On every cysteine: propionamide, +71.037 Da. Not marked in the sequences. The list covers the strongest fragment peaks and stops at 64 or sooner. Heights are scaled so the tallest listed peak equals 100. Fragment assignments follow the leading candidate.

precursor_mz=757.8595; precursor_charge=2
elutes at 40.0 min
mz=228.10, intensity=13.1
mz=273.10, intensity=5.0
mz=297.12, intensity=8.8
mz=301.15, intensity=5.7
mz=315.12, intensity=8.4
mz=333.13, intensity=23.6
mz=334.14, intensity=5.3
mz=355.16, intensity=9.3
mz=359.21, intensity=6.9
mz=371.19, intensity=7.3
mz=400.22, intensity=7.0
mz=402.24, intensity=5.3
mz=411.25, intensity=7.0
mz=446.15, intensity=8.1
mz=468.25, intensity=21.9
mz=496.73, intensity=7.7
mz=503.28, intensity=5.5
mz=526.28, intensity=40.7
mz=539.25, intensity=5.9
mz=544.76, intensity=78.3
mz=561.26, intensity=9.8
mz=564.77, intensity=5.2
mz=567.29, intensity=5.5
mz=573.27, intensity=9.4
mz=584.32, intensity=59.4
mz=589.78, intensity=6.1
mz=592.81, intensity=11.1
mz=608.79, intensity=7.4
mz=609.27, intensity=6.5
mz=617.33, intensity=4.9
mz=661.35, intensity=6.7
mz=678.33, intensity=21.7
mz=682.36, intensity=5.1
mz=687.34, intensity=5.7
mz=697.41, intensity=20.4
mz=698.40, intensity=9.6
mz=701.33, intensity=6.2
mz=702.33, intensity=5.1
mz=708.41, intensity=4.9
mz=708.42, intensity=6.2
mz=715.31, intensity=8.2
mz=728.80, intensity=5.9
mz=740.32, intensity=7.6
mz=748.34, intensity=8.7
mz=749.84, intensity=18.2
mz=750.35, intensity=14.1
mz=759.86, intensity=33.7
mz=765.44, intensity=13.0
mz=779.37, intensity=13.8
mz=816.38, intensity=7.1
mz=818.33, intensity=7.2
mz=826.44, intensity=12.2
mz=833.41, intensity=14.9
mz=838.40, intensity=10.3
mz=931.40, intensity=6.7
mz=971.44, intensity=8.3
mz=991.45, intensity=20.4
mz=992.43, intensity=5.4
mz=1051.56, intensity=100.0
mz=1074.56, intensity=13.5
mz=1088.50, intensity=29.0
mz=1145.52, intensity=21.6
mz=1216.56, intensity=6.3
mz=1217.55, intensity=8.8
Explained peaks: [(1051.56, "y9"), (584.32, "y5"), (526.28, "y9++"), (333.13, "b3"), (468.25, "internal-PQEL"), (697.41, "y6"), (826.44, "y7"), (355.16, "internal-PQE"), (315.12, "b3-H2O"), (446.15, "b4-H2O"), (818.33, "b7"), (931.40, "b8"), (567.29, "y5-NH3")]
First choice: ACSMPQELPQSPR (prob. 90%)
Monoisotopic mass: 1513.7017 Da
Precursor error: +1.8 ppm
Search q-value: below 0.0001
Source protein: Ubiquitin carboxyl-terminal hydrolase MINDY-1 (MINDY1, Q8N5J2)
Precursor neutral mass: 1513.704 Da
Apparently also in the isolation window: GEIAGPPDTPYEGGR, 2+, precursor 758.36. Ions: b4 371.19, y6 678.33, y7 779.37, y9 991.45, y10 1088.50, y11 1145.52, y12 1216.56

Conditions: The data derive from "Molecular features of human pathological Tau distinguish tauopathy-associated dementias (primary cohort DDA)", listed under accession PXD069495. This one is from Homo sapiens. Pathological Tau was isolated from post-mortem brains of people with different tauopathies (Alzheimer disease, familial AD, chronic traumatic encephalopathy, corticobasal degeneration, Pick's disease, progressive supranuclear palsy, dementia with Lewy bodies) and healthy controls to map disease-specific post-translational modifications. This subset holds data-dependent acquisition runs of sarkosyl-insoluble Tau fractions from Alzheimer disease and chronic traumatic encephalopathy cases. Sample details: material: cerebral cortex; clinical group: Alzheimer disease; extract: sarkosyl-insoluble fraction. Digest: trypsin. Recorded on timsTOF Pro.